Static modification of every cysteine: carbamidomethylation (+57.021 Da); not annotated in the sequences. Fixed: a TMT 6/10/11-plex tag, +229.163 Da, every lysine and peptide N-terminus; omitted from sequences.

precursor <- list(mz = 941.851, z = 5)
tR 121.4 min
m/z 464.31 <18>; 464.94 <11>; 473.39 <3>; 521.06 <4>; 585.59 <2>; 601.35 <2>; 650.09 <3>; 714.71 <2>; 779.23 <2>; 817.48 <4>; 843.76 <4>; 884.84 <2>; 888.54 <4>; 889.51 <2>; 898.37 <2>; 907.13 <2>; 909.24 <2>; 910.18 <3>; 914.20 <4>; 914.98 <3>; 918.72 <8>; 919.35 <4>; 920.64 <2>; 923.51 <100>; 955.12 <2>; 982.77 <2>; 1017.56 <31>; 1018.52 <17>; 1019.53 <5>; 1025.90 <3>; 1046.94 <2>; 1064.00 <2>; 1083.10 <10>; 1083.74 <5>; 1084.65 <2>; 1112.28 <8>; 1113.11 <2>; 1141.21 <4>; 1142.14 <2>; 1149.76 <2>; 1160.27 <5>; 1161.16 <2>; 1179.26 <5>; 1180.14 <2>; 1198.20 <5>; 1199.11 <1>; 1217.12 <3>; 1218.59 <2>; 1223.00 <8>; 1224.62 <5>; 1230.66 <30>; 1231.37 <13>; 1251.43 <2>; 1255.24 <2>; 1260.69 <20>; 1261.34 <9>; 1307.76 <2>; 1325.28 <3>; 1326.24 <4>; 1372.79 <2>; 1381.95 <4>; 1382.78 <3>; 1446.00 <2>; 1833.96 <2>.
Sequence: EEISEAEPGGGSSGDGRPPEESTQEM[Oxidation]MEEEEEIPKPK (55%); or EEISEAEPGGGSSGDGRPPEESTQEMM[Oxidation]EEEEEIPKPK (40%)
Too few site-determining ions to place the modification firmly.
Taxon: Mus musculus
Observed mass: 4704.219 Da
Identified fragments (first sequence): 464.31: y4++; 473.39: y2; 521.06: y5++; 601.35: b3; 650.09: y7++; 714.71: y8++; 779.23: y9++; 817.48: b5; 843.76: y10++; 888.54: b6; 889.51: b6 M+1; 909.24: y11++; 1017.56: b7; 1018.52: b7 M+1; 1083.10: y24+++; 1198.20: y29+++; 1230.66: y30+++; 1325.28: y18-H2O++; 1372.79: b12

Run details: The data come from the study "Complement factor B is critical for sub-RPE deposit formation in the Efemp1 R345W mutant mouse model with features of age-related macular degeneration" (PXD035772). Sample: Mus musculus. The protein sample was treated with trypsin for digestion. Precursors were fragmented using CID; instrument: Orbitrap Fusion Lumos. MS2 resolution: low (0.5 m/z tolerance).